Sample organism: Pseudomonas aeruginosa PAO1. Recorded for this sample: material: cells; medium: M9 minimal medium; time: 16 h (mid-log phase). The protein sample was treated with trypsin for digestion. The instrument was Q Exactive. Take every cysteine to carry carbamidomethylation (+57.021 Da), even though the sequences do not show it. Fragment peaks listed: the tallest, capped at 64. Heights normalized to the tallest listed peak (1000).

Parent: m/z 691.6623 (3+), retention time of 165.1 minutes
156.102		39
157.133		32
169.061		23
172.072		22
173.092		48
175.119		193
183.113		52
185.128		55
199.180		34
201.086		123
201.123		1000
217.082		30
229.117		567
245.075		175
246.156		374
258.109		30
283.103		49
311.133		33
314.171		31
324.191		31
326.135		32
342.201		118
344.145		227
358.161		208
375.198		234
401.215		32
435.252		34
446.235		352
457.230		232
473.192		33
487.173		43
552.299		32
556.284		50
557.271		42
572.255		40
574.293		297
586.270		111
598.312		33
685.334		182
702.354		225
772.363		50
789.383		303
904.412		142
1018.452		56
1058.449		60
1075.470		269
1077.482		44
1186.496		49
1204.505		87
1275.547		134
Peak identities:
ion	m/z
y1	175.119
y2	246.156
y3	375.198
y4	446.235
y5	574.293
y6	702.354
y7	789.383
y8	904.412
y9	1018.452
y10	1075.470
y11	1204.505
y12	1275.547
b2	229.117
b3	342.201
b4	457.230
b5	586.270
b6	685.334
y5-H2O	556.284
y5-NH3	557.271
y7-NH3	772.363
y10-NH3	1058.449
y11-H2O	1186.496
b3-H2O	324.191
a2	201.123
int LA-CO	157.133
int GN	172.072
int AE-CO	173.092
int LA	185.128
int AE	201.086
int DE-CO	217.082
int DE	245.075
int AEG	258.109
int LAE	314.171
int DEV-H2O	326.135
int DEV	344.145
int LDE	358.161
Rank 1: DILDEVLAEGNDSQQAEAR
Assignment confidence: 99%
Modifications: none; Molecular formula: C84H137N25O36; Mass error: -0.4 ppm; Matched intensity: 92%; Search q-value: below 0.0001; Protein match: Motility hub protein FimV (fimV, Q9HZA6); Residues: 894-912; Organism: Pseudomonas aeruginosa; Order taken from the database: D1-I2